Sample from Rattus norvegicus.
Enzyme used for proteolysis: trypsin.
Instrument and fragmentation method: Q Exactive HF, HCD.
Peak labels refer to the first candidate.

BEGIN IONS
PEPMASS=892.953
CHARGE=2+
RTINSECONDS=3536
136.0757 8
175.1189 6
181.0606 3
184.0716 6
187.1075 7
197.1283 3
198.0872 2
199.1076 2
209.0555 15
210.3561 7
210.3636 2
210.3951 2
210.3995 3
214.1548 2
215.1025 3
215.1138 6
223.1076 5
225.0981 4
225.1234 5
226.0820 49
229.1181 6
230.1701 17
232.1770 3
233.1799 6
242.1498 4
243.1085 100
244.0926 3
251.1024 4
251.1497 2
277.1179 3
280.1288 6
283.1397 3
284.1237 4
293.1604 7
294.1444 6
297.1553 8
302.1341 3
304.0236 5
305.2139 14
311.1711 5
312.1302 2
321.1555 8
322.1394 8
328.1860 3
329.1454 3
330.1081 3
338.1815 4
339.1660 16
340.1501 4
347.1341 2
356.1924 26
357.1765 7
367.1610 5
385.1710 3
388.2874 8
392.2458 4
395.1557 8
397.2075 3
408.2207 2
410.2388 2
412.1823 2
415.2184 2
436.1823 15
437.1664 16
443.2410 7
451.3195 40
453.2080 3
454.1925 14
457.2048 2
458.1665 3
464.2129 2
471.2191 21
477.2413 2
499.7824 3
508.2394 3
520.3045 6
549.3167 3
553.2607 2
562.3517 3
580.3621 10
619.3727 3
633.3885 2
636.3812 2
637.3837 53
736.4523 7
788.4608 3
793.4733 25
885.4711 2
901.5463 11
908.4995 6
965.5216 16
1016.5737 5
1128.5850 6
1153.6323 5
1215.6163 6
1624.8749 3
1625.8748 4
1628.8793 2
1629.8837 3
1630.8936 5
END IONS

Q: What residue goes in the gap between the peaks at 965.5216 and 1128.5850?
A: Measured gap 163.0634 versus residue mass 163.0633: a match to tyrosine (Y).

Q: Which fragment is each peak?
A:
243.1085: b2
637.3837: y3
226.0820: b2-NH3
451.3195: y1
356.1924: b3
793.4733: y5
471.2191: b4
965.5216: y7
339.1660: b3-NH3
305.2139: tag ion
454.1925: b4-NH3
580.3621: y2
136.0757: immonium Y
736.4523: y4
187.1075: internal VS
357.1765: internal QLD
229.1181: internal LD
215.1138: a2
1128.5850: y8
1215.6163: y9
908.4995: y6
223.1076: internal SY-CO
242.1498: internal QL
225.0981: b2-H2O
251.1024: internal SY
284.1237: internal DVS-H2O
338.1815: b3-H2O
215.1025: internal DV
453.2080: b4-H2O
302.1341: internal DVS
328.1860: internal LDV
619.3727: y3-H2O
329.1454: internal GDGV
562.3517: y2-H2O
214.1548: internal QL-CO
415.2184: internal LDVS
553.2607: b5-NH3

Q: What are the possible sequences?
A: NQLDVSYGDGVGEK[TMTpro]
Reliability: 0.99